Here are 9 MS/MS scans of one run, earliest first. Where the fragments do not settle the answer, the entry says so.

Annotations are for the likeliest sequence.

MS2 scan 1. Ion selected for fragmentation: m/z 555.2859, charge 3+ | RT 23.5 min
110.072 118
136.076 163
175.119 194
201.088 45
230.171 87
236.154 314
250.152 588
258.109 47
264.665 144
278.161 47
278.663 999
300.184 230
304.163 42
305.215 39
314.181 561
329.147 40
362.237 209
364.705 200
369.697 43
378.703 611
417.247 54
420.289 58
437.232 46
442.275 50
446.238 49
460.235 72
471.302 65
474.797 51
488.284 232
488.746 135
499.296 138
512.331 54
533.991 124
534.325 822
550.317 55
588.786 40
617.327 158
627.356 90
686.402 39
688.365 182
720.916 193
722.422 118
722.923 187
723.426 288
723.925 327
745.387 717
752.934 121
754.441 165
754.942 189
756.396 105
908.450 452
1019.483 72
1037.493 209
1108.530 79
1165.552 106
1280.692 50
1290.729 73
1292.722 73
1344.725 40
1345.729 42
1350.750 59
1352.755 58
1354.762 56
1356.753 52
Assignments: 175.119 [y1 +R] | 304.163 [y2 +E] | 417.247 [y3 +L] | 488.284 [y4 +A] | 617.327 [y5 +E] | 688.365 [y6 +A] | 745.387 [y7 +G] | 908.450 [y8 +Y] | 1037.493 [y9 +E] | 1108.530 [y10 +A] | 1165.552 [y11 +G] | 362.237 [b1 +[TMTpro]-G] | 499.296 [b2 +H] | 250.152 [b2(2+)] | 278.663 [b3(2+) +G] | 627.356 [b4 +A] | 314.181 [b4(2+)] | 756.396 [b5 +E] | 378.703 [b5(2+)] | 460.235 [b6(2+) +Y] | 488.746 [b7(2+) +G] | 588.786 [b9(2+) +AE] | 1019.483 [y9-H2O] | 369.697 [b5-H2O(2+)] | 471.302 [a2] | 201.088 [internal AE] | 258.109 [internal GAE] | 329.147 [internal GAEA] | 110.072 [immonium H] | 136.076 [immonium Y] | 305.215 [cleaved tag]
Top hit: [TMTpro]-GHGAEYGAEALER (prob. 0.99)
Chemical formula: C65[13C]7H111N19[15N]2O24 | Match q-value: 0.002 | Specificity: one end was not made by the enzyme | Residues the ladder does not order: none

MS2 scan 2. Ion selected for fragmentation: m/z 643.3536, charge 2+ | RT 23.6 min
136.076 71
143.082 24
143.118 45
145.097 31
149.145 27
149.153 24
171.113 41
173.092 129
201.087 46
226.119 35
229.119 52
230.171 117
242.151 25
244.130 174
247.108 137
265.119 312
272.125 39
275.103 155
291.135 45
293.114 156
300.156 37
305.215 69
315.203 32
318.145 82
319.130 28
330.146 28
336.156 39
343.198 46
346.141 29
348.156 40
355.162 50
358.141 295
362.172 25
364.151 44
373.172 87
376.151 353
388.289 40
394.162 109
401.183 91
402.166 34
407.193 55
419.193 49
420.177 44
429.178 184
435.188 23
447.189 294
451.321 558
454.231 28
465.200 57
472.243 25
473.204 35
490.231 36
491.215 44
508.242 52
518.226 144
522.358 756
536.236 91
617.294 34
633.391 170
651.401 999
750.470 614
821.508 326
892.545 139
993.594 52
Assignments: 451.321 [y1 +K[TMTpro]] | 522.358 [y2 +A] | 651.401 [y3 +E] | 750.470 [y4 +V] | 821.508 [y5 +A] | 892.545 [y6 +A] | 993.594 [y7 +T] | 293.114 [b2 +EY] | 394.162 [b3 +T] | 465.200 [b4 +A] | 536.236 [b5 +A] | 633.391 [y3-H2O] | 275.103 [b2-H2O] | 376.151 [b3-H2O] | 447.189 [b4-H2O] | 518.226 [b5-H2O] | 617.294 [b6-H2O] | 265.119 [a2] | 508.242 [a5] | 143.082 [internal AA] | 143.118 [internal AV-CO] | 145.097 [internal TA-CO] | 171.113 [internal AV] | 173.092 [internal TA] | 201.087 [internal EA] | 226.119 [internal TAA-H2O] | 229.119 [internal VE] | 242.151 [internal AAV] | 244.130 [internal TAA] | 300.156 [internal AVE] | 318.145 [internal YTA-H2O] | 336.156 [internal YTA] | 343.198 [internal TAAV] | 407.193 [internal YTAA] | 136.076 [immonium Y] | 305.215 [cleaved tag]
Top hit: EYTAAVEAK[TMTpro] (prob. 0.99)
Chemical formula: C51[13C]7H93N11[15N]2O19 | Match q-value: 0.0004 | Taxon: Mus musculus | Residues the ladder does not order: E1-Y2

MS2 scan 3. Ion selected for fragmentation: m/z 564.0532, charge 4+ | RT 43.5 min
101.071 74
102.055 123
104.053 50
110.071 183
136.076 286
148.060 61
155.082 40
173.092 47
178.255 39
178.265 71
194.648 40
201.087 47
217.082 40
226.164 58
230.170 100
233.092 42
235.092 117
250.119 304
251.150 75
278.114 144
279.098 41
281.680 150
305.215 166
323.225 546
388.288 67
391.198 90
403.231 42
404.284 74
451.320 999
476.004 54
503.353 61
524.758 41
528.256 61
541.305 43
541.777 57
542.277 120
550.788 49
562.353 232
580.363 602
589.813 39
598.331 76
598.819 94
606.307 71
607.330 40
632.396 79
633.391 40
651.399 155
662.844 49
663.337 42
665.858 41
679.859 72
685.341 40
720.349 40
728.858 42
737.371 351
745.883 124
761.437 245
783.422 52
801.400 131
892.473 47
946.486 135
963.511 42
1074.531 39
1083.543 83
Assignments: 451.320 [y1 +K[TMTpro]] | 226.164 [y1(2+)] | 580.363 [y2 +E] | 651.399 [y3 +A] | 598.331 [b7(2+)] | 679.859 [b8(2+) +Y] | 737.371 [b9(2+) +D] | 801.400 [b10(2+) +Q] | 562.353 [y2-H2O] | 281.680 [y2-H2O(2+)] | 633.391 [y3-H2O] | 589.813 [b7-NH3(2+)] | 728.858 [b9-NH3(2+)] | 173.092 [internal AE-CO] | 201.087 [internal AE] | 251.150 [internal LH] | 279.098 [internal YD] | 101.071 [immonium Q] | 102.055 [immonium E] | 110.071 [immonium H] | 136.076 [immonium Y] | 305.215 [cleaved tag]
Top hit: [TMTpro]-NYLHYSLYDQAEK[TMTpro] selected as M+1 (prob. 0.99)
Chemical formula: C91[13C]14H156N20[15N]4O30 | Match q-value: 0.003 | Taxon: Mus musculus | Residues the ladder does not order: N1-L7

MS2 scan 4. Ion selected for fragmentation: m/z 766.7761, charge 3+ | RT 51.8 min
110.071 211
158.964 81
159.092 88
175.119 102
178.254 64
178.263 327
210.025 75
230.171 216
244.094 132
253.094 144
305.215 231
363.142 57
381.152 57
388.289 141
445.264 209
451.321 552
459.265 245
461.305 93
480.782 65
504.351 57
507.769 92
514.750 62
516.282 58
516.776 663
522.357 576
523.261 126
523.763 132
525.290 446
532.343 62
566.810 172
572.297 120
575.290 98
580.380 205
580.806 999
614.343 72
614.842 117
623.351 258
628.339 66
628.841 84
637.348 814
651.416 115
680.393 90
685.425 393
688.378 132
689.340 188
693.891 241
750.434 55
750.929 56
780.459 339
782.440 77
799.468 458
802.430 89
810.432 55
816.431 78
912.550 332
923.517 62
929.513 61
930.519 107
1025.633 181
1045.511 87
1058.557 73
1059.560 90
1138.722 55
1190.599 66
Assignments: 451.321 [y1 +K[TMTpro]] | 522.357 [y2 +A] | 685.425 [y3 +Y] | 799.468 [y4 +N] | 912.550 [y5 +L] | 1025.633 [y6 +L] | 1138.722 [y7 +L] | 580.380 [b2 +FK[TMTpro]] | 651.416 [b3 +A] | 780.459 [b4 +E] | 459.265 [b5(2+) +H] | 516.776 [b6(2+) +D] | 580.806 [b7(2+) +Q] | 637.348 [b8(2+) +L] | 693.891 [b9(2+) +L] | 750.434 [b10(2+) +L] | 504.351 [y2-H2O] | 782.440 [y4-NH3] | 750.929 [y10-H2O(2+)] | 507.769 [b6-H2O(2+)] | 572.297 [b7-NH3(2+)] | 628.339 [b8-H2O(2+)] | 628.841 [b8-NH3(2+)] | 244.094 [internal DQ] | 253.094 [internal HD] | 381.152 [internal HDQ] | 110.071 [immonium H] | 305.215 [cleaved tag]
Top hit: FK[TMTpro]AEHDQLLLNYAK[TMTpro] (prob. 0.99)
Chemical formula: C94[13C]14H170N22[15N]4O28 | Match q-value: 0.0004 | Taxon: Mus musculus | Residues the ladder does not order: F1-K2

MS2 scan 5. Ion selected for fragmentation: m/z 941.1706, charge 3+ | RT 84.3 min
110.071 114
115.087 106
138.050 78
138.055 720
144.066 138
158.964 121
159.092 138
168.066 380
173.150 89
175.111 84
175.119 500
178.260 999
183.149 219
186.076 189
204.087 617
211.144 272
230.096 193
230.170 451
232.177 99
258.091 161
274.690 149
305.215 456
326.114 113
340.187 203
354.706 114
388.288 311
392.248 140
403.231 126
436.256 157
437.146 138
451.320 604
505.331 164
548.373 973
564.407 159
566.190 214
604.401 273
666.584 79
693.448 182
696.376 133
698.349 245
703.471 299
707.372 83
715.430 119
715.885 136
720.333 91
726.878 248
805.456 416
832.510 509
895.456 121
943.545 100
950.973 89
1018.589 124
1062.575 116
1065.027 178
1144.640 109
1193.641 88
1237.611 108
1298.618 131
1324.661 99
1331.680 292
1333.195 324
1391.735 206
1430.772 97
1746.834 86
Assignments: 451.320 [y1 +K[TMTpro]] | 564.407 [y2 +L] | 693.448 [y3 +E] | 943.545 [y5 +LD[Cation:Na]] | 1391.735 [y9] | 696.376 [y9(2+)] | 1062.575 [y13(2+)] | 1193.641 [y15(2+) +FD] | 436.256 [b1 +[TMTpro]-M] | 698.349 [b3 +FD] | 1430.772 [b7] | 715.885 [b7(2+)] | 1065.027 [b13(2+)] | 707.372 [b7-NH3(2+)] | 305.215 [cleaved tag]
Top hit: [TMTpro]-MFDK[TMTpro]NADGYIDLDELK[TMTpro] + a sodium ion in place of a proton (+21.982 Da) (site open) (prob. 0.40)

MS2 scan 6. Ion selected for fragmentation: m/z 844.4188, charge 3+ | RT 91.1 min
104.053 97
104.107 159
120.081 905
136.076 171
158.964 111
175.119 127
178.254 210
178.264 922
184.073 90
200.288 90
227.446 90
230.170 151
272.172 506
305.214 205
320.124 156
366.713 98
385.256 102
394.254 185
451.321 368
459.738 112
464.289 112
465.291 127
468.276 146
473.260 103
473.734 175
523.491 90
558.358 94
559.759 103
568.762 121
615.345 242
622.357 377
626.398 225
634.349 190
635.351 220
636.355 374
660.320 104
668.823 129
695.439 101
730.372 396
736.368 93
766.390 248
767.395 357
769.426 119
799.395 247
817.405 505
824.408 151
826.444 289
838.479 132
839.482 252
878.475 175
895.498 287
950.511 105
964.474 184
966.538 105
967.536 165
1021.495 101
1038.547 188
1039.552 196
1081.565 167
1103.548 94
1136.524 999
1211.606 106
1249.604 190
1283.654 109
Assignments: 175.119 [y1 +R] | 272.172 [y2 +P] | 385.256 [y3 +L] | 626.398 [y6 +GAL] | 838.479 [y8 +PD] | 895.498 [y9 +G] | 966.538 [y10 +A] | 1081.565 [y11 +D] | 622.357 [b3 +[TMTpro]-M[Oxidation]AV] | 769.426 [b4 +F] | 826.444 [b5 +G] | 878.475 [y9-NH3] | 558.358 [b3-CH4SO] | 104.053 [immonium M] | 120.081 [immonium F] | 305.214 [cleaved tag] | 839.482 [y8+i] | 967.536 [y10+i]
Top hit: [TMTpro]-M[Oxidation]AVFGFEMSEDAGPDGALLPR selected as M+1 (prob. 0.99)
Chemical formula: C105[13C]7H173N25[15N]2O35S2 | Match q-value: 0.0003 | Taxon: Mus musculus | Residues the ladder does not order: M1-V3, F6-E10, P14-D15, G16-L18

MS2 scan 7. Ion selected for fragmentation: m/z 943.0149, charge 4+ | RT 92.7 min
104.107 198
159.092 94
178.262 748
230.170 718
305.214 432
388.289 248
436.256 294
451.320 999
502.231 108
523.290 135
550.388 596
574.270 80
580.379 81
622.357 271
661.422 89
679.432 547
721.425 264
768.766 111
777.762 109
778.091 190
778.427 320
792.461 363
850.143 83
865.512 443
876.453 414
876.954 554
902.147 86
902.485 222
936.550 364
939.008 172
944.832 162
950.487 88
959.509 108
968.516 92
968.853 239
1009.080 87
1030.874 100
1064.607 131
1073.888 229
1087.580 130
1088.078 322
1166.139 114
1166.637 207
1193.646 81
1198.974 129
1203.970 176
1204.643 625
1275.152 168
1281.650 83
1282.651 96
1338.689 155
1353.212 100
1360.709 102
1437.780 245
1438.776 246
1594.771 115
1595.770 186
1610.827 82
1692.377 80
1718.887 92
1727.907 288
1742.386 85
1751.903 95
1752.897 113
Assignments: 451.320 [y1 +K[TMTpro]] | 550.388 [y2 +V] | 679.432 [y3 +E] | 865.512 [y4 +W] | 936.550 [y5 +A] | 1064.607 [y6 +Q] | 1193.646 [y7 +E] | 1437.780 [y9 +PF] | 1009.080 [y11(2+) +FK[TMTpro]] | 436.256 [b1 +[TMTpro]-M] | 523.290 [b2 +S] | 622.357 [b3 +V] | 721.425 [b4 +V] | 792.461 [b5 +A] | 1751.903 [b13] | 876.453 [b13(2+)] | 1166.139 [b15(2+) +FK[TMTpro]] | 777.762 [b15(3+)] | 902.147 [b18(3+) +PFE] | 944.832 [b19(3+) +Q] | 968.516 [b20(3+) +A] | 661.422 [y3-H2O] | 502.231 [internal PFEQ] | 580.379 [internal FK[TMTpro]] | 159.092 [immonium W] | 305.214 [cleaved tag] | 778.091 [b15(3+)+i] | 778.427 [b15(3+)+2i] | 876.954 [b13(2+)+i] | 902.485 [b18(3+)+i] | 968.853 [b20(3+)+i] | 1166.637 [b15(2+)+i] | 1438.776 [y9+i] | 1752.897 [b13+i]
Top hit: [TMTpro]-MSVVAPVREEYADFK[TMTpro]PFEQAWEVK[TMTpro] selected as M+1 (prob. 0.90)
Chemical formula: C156[13C]21H270N34[15N]6O47S | Taxon: Mus musculus | Residues the ladder does not order: P6-D13, F14-K15, P16-F17

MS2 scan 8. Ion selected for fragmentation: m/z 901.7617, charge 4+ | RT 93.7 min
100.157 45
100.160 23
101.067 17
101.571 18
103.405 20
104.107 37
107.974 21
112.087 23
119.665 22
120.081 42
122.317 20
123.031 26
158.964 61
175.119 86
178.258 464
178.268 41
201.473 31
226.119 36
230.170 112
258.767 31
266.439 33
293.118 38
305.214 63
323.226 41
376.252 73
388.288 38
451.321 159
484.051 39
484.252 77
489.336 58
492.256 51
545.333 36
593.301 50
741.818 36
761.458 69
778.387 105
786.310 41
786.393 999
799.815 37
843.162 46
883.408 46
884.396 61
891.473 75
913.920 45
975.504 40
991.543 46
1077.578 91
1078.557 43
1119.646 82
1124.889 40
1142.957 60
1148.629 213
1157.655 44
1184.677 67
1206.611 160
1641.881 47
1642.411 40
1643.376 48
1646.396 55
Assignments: 175.119 [y1 +R] | 492.256 [y4 +GPY] | 593.301 [y5 +T] | 778.387 [y7 +GQ] | 891.473 [y8 +L] | 1077.578 [y10 +SV] | 1206.611 [y11 +E] | 843.162 [y17(3+)] | 376.252 [b1 +[TMTpro]-A] | 489.336 [b2 +I] | 761.458 [b5 +SQG] | 799.815 [b14(3+)] | 1157.655 [b9-H2O] | 112.087 [immonium R-NH3] | 305.214 [cleaved tag]
Top hit: [TMTpro]-AISQGVESVK[TMTpro]K[TMTpro]ELDESVLGQTGPYR selected as M+1 (prob. 0.90)
Chemical formula: C140[13C]21H267N35[15N]6O50 | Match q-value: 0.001 | Taxon: Mus musculus | Residues the ladder does not order: S3-G5, V6-S8, V9-D14, S16-V17, G19-Q20, G22-Y24

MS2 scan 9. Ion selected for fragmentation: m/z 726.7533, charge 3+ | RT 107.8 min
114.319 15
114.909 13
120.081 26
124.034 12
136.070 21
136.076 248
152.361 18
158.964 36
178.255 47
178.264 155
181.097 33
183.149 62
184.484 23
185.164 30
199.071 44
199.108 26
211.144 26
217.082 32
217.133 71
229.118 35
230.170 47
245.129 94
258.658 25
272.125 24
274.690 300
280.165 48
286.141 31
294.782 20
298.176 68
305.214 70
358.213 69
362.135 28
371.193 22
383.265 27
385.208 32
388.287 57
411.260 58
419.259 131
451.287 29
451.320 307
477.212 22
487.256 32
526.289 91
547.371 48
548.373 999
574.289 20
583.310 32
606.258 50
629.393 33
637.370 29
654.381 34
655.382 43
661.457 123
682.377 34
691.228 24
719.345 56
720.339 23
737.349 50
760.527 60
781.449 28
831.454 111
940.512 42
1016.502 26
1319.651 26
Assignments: 451.320 [y1 +K[TMTpro]] | 548.373 [y2 +P] | 274.690 [y2(2+)] | 661.457 [y3 +L] | 760.527 [y4 +V] | 217.082 [b2 +ES] | 737.349 [b6] | 1319.651 [b12] | 199.071 [b2-H2O] | 362.135 [b3-H2O] | 606.258 [b5-H2O] | 719.345 [b6-H2O] | 1016.502 [b9-H2O] | 181.097 [internal PT-H2O] | 183.149 [internal LP-CO] | 199.108 [internal PT] | 211.144 [internal LP] | 217.133 [internal PF-CO] | 229.118 [internal ID] | 245.129 [internal PF] | 272.125 [internal DGV] | 280.165 [internal PTV-H2O] | 286.141 [internal IDG] | 298.176 [internal PTV] | 358.213 [internal PFL] | 371.193 [internal DGVV] | 385.208 [internal VIDG] | 411.260 [internal LPTV] | 526.289 [internal PTVID] | 583.310 [internal PTVIDG] | 655.382 [internal PFLPTV] | 120.081 [immonium F] | 136.076 [immonium Y] | 305.214 [cleaved tag]
Top hit: ESYPFLPTVIDGVVLPK[TMTpro] (prob. 0.90)
Chemical formula: C98[13C]7H165N19[15N]2O28 | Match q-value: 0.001 | Taxon: Mus musculus | Residues the ladder does not order: E1-S2, Y3-L6, P7-G12

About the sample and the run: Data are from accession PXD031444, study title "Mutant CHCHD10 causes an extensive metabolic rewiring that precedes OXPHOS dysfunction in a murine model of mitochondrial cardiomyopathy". The biological material was derived from Mus musculus. Digestion of the proteins employed trypsin. Peptides were fragmented with HCD and the spectra were recorded on Orbitrap Fusion Lumos.